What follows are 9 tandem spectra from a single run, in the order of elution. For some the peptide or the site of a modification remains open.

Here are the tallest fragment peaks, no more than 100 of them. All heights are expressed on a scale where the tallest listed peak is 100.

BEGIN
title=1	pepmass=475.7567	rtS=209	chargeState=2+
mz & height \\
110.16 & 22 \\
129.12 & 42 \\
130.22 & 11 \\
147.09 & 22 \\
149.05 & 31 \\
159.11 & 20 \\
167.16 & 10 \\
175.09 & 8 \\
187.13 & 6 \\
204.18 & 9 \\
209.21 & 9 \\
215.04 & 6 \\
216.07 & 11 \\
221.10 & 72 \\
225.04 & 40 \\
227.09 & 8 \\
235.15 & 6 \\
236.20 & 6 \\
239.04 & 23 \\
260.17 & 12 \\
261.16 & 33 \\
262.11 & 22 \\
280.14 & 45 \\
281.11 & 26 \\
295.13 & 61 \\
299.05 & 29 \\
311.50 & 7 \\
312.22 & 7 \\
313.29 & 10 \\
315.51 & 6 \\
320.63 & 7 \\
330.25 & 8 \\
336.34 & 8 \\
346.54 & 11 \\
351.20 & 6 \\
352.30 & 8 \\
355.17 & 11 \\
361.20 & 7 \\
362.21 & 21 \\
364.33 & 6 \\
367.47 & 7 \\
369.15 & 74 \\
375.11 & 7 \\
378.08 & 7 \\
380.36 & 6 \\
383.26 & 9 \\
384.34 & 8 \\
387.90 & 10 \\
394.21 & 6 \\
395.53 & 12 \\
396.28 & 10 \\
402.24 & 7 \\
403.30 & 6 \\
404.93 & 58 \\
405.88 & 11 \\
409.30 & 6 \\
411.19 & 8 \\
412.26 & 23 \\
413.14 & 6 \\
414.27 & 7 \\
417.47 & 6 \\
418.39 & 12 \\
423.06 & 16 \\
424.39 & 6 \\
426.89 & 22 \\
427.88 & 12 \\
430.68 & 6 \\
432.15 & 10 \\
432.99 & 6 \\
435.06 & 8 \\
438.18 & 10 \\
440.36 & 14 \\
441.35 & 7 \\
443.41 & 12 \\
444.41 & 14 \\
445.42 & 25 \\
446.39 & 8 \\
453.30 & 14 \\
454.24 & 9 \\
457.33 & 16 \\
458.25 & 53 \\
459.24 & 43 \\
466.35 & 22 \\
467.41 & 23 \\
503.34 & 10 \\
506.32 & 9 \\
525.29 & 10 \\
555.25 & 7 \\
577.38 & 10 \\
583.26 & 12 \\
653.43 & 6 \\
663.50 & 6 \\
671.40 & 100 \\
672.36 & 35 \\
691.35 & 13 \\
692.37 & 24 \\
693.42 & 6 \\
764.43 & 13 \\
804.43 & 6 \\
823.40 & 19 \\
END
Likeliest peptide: AAHPEGQLK [99%]
Molecular formula: C41H67N13O13
Intensity explained: 25%
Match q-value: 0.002
Neutral mass: 949.499 Da
Peptide ends: one end was not made by the enzyme
Ion assignments: 147.09 (y1); 260.17 (y2); 445.42 (y4); 671.40 (y6); 404.93 (y7 2+); 440.36 (y8 2+); 280.14 (b3); 506.32 (b5); 691.35 (b7); 804.43 (b8); 129.12 (y1-H2O); 653.43 (y6-H2O); 110.16 (H immonium); 446.39 (y4 M+1); 672.36 (y6 M+1)

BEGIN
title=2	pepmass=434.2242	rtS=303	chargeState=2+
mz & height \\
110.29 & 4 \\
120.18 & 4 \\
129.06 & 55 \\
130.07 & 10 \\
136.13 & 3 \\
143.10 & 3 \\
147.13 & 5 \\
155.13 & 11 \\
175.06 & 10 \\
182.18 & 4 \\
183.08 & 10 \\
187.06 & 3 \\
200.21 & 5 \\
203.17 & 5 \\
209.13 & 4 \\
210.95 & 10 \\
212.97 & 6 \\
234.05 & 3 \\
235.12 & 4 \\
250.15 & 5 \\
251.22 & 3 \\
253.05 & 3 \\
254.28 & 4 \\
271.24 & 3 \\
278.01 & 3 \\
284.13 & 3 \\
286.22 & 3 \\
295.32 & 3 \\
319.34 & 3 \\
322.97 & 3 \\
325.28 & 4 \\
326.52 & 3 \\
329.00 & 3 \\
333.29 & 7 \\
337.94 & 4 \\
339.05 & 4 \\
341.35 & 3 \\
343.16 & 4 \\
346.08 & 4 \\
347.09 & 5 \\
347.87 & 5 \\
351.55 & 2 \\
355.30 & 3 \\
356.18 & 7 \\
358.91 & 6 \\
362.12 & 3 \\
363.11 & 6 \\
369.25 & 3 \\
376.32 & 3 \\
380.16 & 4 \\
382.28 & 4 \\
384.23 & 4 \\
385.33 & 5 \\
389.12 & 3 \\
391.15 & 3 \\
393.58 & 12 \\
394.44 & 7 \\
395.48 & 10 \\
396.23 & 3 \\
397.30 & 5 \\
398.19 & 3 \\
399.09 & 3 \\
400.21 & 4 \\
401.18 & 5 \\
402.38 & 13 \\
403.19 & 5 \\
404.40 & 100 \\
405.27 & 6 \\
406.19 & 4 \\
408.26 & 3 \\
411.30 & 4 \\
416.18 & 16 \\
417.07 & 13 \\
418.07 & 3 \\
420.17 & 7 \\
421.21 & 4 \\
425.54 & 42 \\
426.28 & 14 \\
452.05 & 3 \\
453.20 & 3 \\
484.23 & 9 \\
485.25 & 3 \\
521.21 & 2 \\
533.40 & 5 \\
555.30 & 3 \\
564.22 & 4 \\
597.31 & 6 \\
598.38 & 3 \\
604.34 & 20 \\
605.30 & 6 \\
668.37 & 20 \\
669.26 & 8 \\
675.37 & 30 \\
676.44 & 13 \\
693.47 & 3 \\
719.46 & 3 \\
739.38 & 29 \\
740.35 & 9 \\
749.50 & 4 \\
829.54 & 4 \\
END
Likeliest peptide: KAALSM[Oxidation]CK [99%]
Molecular formula: C35H66N10O11S2
Intensity explained: 29%
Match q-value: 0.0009
Neutral mass: 866.434 Da
Ion assignments: 147.13 (y1); 250.15 (y2); 397.30 (y3); 484.23 (y4); 597.31 (y5); 668.37 (y6); 739.38 (y7); 200.21 (b2); 271.24 (b3); 384.23 (b4); 129.06 (y1-H2O); 182.18 (b2-H2O); 183.08 (b2-NH3); 425.54 (p-H2O 2+); 485.25 (y4 M+1); 598.38 (y5 M+1); 669.26 (y6 M+1); 740.35 (y7 M+1)

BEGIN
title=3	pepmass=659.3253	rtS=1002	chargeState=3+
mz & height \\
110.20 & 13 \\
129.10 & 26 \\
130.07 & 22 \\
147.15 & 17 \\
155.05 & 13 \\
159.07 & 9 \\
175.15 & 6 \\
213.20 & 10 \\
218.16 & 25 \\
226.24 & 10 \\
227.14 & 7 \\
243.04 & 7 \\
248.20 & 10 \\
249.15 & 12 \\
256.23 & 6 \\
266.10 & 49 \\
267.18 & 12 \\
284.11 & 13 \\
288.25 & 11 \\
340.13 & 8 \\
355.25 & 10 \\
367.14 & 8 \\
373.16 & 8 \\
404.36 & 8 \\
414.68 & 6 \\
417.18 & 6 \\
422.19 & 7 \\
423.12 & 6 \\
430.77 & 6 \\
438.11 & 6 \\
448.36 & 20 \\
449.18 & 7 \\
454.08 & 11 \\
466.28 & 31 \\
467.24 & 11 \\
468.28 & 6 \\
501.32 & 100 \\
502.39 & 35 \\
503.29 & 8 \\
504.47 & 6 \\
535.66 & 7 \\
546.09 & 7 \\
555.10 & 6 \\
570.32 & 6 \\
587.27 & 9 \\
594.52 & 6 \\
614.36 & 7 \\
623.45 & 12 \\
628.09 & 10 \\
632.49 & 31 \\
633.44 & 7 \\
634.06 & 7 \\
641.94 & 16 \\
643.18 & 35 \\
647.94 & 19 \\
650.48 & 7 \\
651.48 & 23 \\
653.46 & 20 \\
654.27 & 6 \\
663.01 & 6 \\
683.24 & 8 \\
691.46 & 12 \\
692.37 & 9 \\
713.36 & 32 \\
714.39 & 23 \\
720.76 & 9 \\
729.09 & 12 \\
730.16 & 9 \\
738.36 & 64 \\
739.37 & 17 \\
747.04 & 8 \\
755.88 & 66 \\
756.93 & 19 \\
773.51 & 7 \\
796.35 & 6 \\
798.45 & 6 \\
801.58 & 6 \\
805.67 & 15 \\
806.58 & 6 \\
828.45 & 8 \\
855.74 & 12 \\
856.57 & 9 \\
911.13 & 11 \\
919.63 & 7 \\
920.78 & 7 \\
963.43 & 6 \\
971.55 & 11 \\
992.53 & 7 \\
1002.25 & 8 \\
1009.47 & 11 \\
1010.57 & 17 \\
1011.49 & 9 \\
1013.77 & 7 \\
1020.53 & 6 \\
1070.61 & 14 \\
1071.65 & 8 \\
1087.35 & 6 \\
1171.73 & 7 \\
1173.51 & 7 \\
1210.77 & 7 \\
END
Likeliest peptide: HQTVPQNTGGKN[Deamidated]PDPWAK [98%]
Molecular formula: C86H130N26O28
Intensity explained: 53%
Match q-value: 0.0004
Neutral mass: 1974.954 Da
Ion assignments: 147.15 (y1); 218.16 (y2); 404.36 (y3); 501.32 (y4); 713.36 (y6); 828.45 (y7); 414.68 (y7 2+); 1070.61 (y10); 1171.73 (y11); 643.18 (y12 2+); 755.88 (y14 2+); 805.67 (y15 2+); 266.10 (b2); 367.14 (b3); 466.28 (b4); 691.46 (b6); 963.43 (b9); 1020.53 (b10); 632.49 (b12 2+); 738.36 (b14 2+); 587.27 (b16 3+); 129.10 (y1-H2O); 911.13 (y17-H2O 2+); 248.20 (b2-H2O); 249.15 (b2-NH3); 623.45 (b12-H2O 2+); 448.36 (b4-H2O or b13-H2O 3+); 653.46 (p-H2O 3+); 159.07 (W immonium); 467.24 (b4 M+1); 502.39 (y4 M+1); 1071.65 (y10 M+1)

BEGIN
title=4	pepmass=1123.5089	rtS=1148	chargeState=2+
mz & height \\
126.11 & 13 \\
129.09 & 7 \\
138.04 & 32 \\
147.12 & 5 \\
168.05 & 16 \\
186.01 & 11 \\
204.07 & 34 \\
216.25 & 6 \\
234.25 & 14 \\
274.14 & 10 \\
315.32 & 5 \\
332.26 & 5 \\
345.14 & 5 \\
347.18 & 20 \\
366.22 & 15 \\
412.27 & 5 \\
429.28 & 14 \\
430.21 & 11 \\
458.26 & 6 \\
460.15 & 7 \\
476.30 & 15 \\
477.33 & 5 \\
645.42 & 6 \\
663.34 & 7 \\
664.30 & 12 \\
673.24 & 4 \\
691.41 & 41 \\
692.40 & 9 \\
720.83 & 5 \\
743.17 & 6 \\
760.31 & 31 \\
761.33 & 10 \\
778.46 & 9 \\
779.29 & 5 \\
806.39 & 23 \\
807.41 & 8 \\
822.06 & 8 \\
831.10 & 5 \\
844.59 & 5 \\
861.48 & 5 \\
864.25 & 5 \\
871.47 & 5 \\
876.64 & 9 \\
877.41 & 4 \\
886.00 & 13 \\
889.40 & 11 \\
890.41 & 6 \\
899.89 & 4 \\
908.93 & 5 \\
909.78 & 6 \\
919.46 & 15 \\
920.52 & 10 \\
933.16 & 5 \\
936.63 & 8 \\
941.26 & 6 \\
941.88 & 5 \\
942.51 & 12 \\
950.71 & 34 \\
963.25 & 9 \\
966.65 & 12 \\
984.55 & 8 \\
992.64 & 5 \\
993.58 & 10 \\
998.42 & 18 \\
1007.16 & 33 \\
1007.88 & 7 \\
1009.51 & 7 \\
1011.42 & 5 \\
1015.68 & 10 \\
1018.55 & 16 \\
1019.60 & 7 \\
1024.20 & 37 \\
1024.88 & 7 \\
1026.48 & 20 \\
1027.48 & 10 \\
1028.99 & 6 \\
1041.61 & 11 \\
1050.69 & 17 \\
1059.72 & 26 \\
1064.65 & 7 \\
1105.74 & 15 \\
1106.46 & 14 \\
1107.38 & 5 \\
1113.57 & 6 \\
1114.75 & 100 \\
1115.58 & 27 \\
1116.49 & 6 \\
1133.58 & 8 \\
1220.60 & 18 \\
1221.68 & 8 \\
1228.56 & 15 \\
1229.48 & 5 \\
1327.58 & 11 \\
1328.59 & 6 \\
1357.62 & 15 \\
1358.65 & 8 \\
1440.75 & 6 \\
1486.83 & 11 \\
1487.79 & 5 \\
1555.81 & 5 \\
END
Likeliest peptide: KAN[Deamidated]DESNEHSDVIDSQELSK [55%]; else KANDESN[Deamidated]EHSDVIDSQELSK [45%]
The doubt is over which residue is modified.
Neutral mass: 2245.003 Da
Ion assignments (best match): 147.12 (y1); 234.25 (y2); 347.18 (y3); 476.30 (y4); 691.41 (y6); 806.39 (y7); 919.46 (y8); 1018.55 (y9); 1133.58 (y10); 1220.60 (y11); 1357.62 (y12); 1486.83 (y13); 844.59 (y15 2+); 908.93 (y16 2+); 966.65 (y17 2+); 1024.20 (y18 2+); 1059.72 (y19 2+); 430.21 (b4); 760.31 (b7); 889.40 (b8); 1026.48 (b9); 1113.57 (b10); 1228.56 (b11); 1327.58 (b12); 664.30 (b12 2+); 1440.75 (b13); 778.46 (b14 2+); 822.06 (b15 2+); 886.00 (b16 2+); 950.71 (b17 2+); 1007.16 (b18 2+); 129.09 (y1-H2O); 458.26 (y4-H2O); 412.27 (b4-H2O); 743.17 (b7-NH3); 871.47 (b8-H2O); 1009.51 (b9-NH3); 861.48 (a8); 998.42 (a9); 1050.69 (b19 2+ or y19-H2O 2+); 1114.75 (p-H2O 2+); 477.33 (y4 M+1); 692.40 (y6 M+1); 761.33 (b7 M+1); 807.41 (y7 M+1); 890.41 (b8 M+1); 920.52 (y8 M+1); 1019.60 (y9 M+1); 1027.48 (b9 M+1); 1221.68 (y11 M+1); 1229.48 (b11 M+1); 1328.59 (b12 M+1); 1358.65 (y12 M+1); 1487.79 (y13 M+1)

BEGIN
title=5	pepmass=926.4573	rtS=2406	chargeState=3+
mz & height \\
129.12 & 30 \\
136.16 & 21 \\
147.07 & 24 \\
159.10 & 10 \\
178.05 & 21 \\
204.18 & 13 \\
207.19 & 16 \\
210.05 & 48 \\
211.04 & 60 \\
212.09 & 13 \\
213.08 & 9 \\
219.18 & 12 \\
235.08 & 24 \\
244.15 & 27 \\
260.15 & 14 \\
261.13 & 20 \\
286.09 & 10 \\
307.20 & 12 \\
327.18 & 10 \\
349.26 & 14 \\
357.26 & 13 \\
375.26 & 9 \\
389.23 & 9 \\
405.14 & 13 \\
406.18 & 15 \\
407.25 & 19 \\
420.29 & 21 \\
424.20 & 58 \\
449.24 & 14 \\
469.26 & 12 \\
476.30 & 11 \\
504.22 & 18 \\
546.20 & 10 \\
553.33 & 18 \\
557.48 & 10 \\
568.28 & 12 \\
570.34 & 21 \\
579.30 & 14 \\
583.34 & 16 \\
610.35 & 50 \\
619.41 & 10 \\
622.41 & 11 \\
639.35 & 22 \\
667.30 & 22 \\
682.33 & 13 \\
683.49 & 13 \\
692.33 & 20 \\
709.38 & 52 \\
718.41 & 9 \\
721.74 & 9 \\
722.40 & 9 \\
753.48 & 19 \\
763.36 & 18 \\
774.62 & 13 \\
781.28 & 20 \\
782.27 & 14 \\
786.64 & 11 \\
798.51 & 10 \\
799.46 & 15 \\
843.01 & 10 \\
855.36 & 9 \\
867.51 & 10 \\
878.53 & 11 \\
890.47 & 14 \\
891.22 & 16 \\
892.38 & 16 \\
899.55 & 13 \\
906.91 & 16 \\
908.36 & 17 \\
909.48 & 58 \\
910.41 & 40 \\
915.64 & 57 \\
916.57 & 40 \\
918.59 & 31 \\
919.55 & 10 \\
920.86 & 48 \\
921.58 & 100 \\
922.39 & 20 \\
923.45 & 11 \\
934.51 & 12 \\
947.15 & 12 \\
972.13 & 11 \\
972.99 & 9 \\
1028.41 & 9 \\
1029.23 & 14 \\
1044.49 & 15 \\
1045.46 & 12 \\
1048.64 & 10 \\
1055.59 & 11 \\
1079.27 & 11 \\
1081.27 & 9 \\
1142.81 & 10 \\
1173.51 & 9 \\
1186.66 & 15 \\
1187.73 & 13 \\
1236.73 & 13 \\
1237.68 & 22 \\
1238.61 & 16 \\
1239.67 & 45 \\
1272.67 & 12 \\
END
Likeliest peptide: YAATSQVLLPSKDVMQ[Deamidated]GTDEHVVC[Carbamidomethyl]K [75%]; else YAATSQ[Deamidated]VLLPSKDVMQGTDEHVVC[Carbamidomethyl]K [5%]
The doubt is over which residue is modified.
Neutral mass: 2776.350 Da
Ion assignments (best match): 147.07 (y1); 307.20 (y2); 406.18 (y3); 1173.51 (y10); 915.64 (y16 2+); 1029.23 (y18 2+); 1142.81 (y20 2+); 235.08 (b2); 407.25 (b4); 622.41 (b6); 129.12 (y1-H2O); 476.30 (b5-H2O); 207.19 (a2); 389.23 (b4-H2O or y3-NH3); 867.51 (y15 2+ or b16 2+); 1044.49 (y9 or b10); 920.86 (p-H2O 3+); 136.16 (Y immonium)

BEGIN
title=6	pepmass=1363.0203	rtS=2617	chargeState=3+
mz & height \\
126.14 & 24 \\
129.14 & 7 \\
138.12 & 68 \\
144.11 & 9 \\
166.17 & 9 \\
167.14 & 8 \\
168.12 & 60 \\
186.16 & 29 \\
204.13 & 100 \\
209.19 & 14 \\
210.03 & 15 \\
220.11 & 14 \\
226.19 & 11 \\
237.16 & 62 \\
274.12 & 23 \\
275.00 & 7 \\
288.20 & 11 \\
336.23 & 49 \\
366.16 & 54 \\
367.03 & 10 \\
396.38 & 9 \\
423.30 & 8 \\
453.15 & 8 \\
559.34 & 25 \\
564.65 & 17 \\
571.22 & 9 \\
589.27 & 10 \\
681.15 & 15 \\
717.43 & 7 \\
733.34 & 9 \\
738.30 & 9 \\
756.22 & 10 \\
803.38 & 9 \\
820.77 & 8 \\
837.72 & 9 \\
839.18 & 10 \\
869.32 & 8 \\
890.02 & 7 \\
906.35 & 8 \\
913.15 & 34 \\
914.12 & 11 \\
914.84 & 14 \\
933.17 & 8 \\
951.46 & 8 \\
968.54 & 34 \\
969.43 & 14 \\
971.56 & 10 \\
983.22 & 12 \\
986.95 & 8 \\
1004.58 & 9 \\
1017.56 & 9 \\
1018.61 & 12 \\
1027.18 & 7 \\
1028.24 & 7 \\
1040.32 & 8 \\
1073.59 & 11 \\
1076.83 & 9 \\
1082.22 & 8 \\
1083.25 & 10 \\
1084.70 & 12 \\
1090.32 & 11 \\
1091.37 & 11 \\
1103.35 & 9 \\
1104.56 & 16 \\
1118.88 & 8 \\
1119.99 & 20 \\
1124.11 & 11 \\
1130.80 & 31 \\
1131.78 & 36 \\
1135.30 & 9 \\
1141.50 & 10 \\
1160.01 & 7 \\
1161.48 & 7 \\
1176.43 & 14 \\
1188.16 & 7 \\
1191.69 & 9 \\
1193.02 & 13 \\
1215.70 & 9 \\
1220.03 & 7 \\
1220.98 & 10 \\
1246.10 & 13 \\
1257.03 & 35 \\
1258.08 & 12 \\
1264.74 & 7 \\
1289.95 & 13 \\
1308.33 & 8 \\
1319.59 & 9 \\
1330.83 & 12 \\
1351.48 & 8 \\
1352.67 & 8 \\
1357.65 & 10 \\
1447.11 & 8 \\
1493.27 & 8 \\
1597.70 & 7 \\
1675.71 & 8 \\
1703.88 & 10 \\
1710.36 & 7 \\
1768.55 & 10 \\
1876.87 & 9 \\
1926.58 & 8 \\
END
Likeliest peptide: VHVSEEGTEPEAMLQ[Deamidated]VLGPKPALPAGTEDTAKEDAANRK [50%]; else VHVSEEGTEPEAMLQVLGPKPALPAGTEDTAKEDAANRK picked at isotope +1 [10%]
Neutral mass: 4086.039 Da
Ion assignments (best match): 559.34 (y5); 803.38 (y7); 1289.95 (y25 2+); 1675.71 (y32 2+); 1703.88 (y33 2+); 1768.55 (y34 2+); 1876.87 (y36 2+); 237.16 (b2); 336.23 (b3); 423.30 (b4); 738.30 (b7); 968.54 (b9); 129.14 (y1-H2O); 209.19 (a2 or y3 2+); 837.72 (y16 2+ or b24 3+); 969.43 (b9 M+1)

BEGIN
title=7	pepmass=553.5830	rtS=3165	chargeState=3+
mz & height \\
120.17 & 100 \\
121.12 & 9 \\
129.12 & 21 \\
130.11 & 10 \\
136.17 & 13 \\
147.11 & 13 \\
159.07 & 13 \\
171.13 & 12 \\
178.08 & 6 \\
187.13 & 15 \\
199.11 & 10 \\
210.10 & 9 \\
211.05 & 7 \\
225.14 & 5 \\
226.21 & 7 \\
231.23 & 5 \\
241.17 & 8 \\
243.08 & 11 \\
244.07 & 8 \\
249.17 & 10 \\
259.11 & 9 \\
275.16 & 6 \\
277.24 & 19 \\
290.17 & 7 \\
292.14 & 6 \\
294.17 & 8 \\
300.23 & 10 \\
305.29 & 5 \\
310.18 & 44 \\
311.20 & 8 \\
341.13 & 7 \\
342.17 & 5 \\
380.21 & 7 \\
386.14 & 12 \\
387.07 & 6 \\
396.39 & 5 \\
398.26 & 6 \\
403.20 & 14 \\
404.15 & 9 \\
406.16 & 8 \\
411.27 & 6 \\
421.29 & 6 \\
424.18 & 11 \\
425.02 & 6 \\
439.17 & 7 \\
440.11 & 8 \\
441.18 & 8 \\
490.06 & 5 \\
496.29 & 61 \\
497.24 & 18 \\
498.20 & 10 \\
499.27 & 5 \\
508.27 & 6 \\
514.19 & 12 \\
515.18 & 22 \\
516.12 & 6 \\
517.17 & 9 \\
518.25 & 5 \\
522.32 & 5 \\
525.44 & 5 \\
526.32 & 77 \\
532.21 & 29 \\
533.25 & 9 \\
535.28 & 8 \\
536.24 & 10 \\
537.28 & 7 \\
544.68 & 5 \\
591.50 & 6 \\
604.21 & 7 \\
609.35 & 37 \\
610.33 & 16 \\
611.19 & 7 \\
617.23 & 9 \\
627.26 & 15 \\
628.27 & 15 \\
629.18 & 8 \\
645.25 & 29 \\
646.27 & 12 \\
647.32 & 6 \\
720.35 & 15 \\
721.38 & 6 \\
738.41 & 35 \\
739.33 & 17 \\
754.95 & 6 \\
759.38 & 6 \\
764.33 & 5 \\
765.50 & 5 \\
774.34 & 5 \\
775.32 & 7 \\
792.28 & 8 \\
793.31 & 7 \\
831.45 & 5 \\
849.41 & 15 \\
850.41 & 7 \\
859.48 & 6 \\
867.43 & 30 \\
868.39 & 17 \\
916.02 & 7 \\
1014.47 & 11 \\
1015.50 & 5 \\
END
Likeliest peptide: QNC[Carbamidomethyl]ELFEQ[Deamidated]LGEYK [95%]
Molecular formula: C72H107N17O26S
Intensity explained: 54%
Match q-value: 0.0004
Neutral mass: 1657.727 Da
Ion assignments: 147.11 (y1); 310.18 (y2); 439.17 (y3); 496.29 (y4); 609.35 (y5); 738.41 (y6); 867.43 (y7); 1014.47 (y8); 243.08 (b2); 403.20 (b3); 532.21 (b4); 645.25 (b5); 792.28 (b6); 129.12 (y1-H2O); 292.14 (y2-H2O); 421.29 (y3-H2O); 720.35 (y6-H2O); 849.41 (y7-H2O); 225.14 (b2-H2O); 386.14 (b3-NH3); 514.19 (b4-H2O); 515.18 (b4-NH3); 627.26 (b5-H2O); 774.34 (b6-H2O); 120.17 (F immonium); 136.17 (Y immonium); 497.24 (y4 M+1); 516.12 (b4-NH3 M+1); 533.25 (b4 M+1); 610.33 (y5 M+1); 646.27 (b5 M+1); 739.33 (y6 M+1); 868.39 (y7 M+1); 1015.50 (y8 M+1)

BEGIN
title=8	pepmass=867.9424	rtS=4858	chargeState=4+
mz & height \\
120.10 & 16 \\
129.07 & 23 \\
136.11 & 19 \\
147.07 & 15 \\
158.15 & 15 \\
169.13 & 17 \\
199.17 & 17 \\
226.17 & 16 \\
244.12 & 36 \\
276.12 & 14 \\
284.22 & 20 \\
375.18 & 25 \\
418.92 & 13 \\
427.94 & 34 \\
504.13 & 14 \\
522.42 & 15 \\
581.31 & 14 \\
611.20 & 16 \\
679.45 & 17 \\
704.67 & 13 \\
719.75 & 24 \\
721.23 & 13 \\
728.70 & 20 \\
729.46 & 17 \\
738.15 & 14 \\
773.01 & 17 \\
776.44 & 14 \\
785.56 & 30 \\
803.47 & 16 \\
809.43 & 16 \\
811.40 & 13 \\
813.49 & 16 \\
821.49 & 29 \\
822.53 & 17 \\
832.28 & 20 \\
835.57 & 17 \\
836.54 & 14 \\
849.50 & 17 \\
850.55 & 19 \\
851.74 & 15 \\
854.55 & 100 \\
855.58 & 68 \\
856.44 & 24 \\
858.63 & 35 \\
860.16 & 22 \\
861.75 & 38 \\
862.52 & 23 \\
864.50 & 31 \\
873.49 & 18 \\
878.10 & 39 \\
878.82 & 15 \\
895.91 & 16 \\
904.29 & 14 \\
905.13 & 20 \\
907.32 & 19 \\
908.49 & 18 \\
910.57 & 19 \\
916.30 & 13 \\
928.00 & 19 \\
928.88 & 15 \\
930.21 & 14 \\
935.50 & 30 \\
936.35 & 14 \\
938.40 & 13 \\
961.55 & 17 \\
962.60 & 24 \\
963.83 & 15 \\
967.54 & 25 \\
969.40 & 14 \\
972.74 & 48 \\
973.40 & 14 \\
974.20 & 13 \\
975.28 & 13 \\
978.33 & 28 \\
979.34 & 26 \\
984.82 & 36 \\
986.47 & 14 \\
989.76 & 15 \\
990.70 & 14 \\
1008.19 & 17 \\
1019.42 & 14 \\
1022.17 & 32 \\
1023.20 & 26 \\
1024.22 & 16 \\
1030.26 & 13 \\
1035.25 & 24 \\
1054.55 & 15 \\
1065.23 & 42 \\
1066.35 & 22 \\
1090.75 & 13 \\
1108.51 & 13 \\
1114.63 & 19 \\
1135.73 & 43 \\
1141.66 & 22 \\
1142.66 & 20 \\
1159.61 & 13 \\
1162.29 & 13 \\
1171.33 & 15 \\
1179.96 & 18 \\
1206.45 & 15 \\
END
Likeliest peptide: NAPTPQEFREGEDAVIVC[Carbamidomethyl]DVVSSLPPTIIWK picked at isotope +1 [60%]; else N[Deamidated]APTPQEFREGEDAVIVC[Carbamidomethyl]DVVSSLPPTIIWK [15%]; else NAPTPQ[Deamidated]EFREGEDAVIVC[Carbamidomethyl]DVVSSLPPTIIWK [5%]
Neutral mass: 3467.740 Da (M+1 peak)
Ion assignments (best match): 147.07 (y1); 854.55 (y7); 427.94 (y7 2+); 967.54 (y8); 1054.55 (y9); 1141.66 (y10); 861.75 (y23 3+); 821.49 (b15 2+); 878.10 (b16 2+); 1065.23 (b19 2+); 1114.63 (b20 2+); 120.10 (F immonium); 855.58 (y7 M+1); 1142.66 (y10 M+1)

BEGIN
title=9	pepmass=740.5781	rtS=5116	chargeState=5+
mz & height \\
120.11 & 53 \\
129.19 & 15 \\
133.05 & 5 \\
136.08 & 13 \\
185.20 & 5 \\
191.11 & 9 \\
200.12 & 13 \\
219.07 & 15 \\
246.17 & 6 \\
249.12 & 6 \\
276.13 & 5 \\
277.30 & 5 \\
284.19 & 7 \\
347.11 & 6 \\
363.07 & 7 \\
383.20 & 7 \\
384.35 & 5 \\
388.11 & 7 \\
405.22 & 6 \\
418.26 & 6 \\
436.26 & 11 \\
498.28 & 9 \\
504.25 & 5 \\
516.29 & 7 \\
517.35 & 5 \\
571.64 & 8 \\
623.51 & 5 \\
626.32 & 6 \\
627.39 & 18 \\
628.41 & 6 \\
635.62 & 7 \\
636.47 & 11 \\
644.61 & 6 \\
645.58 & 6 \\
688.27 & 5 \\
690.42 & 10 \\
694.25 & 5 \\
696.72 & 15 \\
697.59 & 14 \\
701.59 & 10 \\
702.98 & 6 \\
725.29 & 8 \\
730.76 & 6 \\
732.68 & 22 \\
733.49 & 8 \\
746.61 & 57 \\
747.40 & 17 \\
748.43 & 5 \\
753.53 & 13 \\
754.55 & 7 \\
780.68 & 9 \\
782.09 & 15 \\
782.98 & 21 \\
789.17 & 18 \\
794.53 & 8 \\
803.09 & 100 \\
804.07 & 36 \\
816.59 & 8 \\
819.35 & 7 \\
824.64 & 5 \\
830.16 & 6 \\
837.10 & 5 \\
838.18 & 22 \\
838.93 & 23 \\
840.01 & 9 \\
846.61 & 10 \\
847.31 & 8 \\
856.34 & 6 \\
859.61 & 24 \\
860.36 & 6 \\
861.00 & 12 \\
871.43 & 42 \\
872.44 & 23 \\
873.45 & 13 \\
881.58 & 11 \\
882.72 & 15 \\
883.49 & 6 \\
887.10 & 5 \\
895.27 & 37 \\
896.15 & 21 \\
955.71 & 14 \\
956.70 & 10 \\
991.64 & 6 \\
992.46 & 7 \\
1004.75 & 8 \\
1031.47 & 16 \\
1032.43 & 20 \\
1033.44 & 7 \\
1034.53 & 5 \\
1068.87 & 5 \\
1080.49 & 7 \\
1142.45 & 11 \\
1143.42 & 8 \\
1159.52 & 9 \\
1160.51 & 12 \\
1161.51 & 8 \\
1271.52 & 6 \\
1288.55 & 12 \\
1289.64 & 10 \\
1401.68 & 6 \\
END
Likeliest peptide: FKDLGEENFKALVLIAFAQYLQQ[Deamidated]C[Carbamidomethyl]PFEDHVK [80%]; else FKDLGEENFKALVLIAFAQYLQ[Deamidated]QC[Carbamidomethyl]PFEDHVK [15%]
The doubt is over which residue is modified.
Neutral mass: 3697.854 Da
Ion assignments (best match): 246.17 (y2); 383.20 (y3); 498.28 (y4); 627.39 (y5); 871.43 (y7); 436.26 (y7 2+); 1031.47 (y8); 516.29 (y8 2+); 1160.51 (y9); 1288.55 (y10); 1401.68 (y11); 701.59 (y11 2+); 782.98 (y12 2+); 882.72 (y14 2+); 991.64 (y16 2+); 276.13 (b2); 504.25 (b4); 690.42 (b6); 819.35 (b7); 1080.49 (b9); 746.61 (b13 2+); 803.09 (b14 2+); 859.61 (b15 2+); 895.27 (b16 2+); 129.19 (y1-H2O); 1142.45 (y9-H2O); 1271.52 (y10-NH3); 120.11 (F immonium); 136.08 (Y immonium); 628.41 (y5 M+1); 872.44 (y7 M+1); 1143.42 (y9-H2O M+1); 1161.51 (y9 M+1); 1289.64 (y10 M+1)

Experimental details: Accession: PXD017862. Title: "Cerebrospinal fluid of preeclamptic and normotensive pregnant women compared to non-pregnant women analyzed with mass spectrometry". Species of origin: Homo sapiens. CSF (1 mL) taken before anesthetic administration, centrifuged within one hour, stored at -80 °C; label-free LC-MS/MS on an Orbitrap Fusion Lumos. The sample: material: cerebrospinal fluid. Digestion enzyme: trypsin. The measurements used Orbitrap Fusion Lumos as the mass spectrometer and HCD for fragmentation. Fragments were measured at unit resolution, so match them within 0.5 m/z.